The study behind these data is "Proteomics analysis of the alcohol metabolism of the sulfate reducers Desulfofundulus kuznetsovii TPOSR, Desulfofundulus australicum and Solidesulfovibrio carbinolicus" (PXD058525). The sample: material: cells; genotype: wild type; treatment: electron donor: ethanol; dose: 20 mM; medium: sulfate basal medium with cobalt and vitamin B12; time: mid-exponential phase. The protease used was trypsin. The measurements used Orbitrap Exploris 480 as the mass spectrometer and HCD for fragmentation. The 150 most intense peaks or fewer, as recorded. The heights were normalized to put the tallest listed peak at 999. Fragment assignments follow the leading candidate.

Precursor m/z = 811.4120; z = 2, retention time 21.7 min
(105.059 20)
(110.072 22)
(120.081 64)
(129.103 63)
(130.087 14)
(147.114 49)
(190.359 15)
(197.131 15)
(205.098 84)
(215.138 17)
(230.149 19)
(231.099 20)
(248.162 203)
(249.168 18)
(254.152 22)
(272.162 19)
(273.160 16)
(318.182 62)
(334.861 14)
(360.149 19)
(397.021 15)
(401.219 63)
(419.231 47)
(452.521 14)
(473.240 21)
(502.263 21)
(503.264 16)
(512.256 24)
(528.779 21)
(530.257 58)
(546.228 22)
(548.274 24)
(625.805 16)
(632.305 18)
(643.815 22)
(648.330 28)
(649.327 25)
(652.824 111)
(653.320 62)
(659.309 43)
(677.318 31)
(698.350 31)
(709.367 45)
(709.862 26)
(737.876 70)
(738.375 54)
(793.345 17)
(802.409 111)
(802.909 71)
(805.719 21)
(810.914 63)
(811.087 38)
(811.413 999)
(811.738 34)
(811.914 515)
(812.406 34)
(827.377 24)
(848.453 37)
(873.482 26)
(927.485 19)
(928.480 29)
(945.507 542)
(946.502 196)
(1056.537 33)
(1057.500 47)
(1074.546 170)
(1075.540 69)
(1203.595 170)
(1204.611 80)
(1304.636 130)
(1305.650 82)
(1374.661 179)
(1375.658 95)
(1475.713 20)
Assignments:
147.114 y1
248.162 y2
648.330 y5
848.453 y7
945.507 y8
1074.546 y9
1203.595 y10
1304.636 y11
652.824 y11^2
709.367 y12^2
737.876 y13^2
205.098 b2
318.182 b3
419.231 b4
548.274 b5
677.318 b6
1374.661 b12
1475.713 b13
129.103 y1-H2O
130.087 y1-NH3
230.149 y2-H2O
927.485 y8-H2O
928.480 y8-NH3
1056.537 y9-H2O
643.815 y11-H2O^2
401.219 b4-H2O
530.257 b5-H2O
659.309 b6-H2O
649.327 a6
802.409 prec-H2O^2
811.413 prec^2
197.131 internal LT-H2O
215.138 internal LT
231.099 internal TE
254.152 internal GLT-H2O
272.162 internal GLT
698.350 internal PSLRED
120.081 Imm-F
249.168 y2 iso1
653.320 y11^2 iso1
738.375 y13^2 iso1
802.909 prec-H2O^2 iso1
811.914 prec^2 iso1
946.502 y8 iso1
1075.540 y9 iso1
1305.650 y11 iso1
1375.658 b12 iso1
Leading candidate: FGLTEEPSLREDTK
Estimated confidence: 0.99
Formula: C70H112N18O26 | Calculated monoisotopic mass: 1620.7995 Da | Precursor error: +6.1 ppm | Bonds covered: 10 of 13 | Neutral mass: 1620.809 Da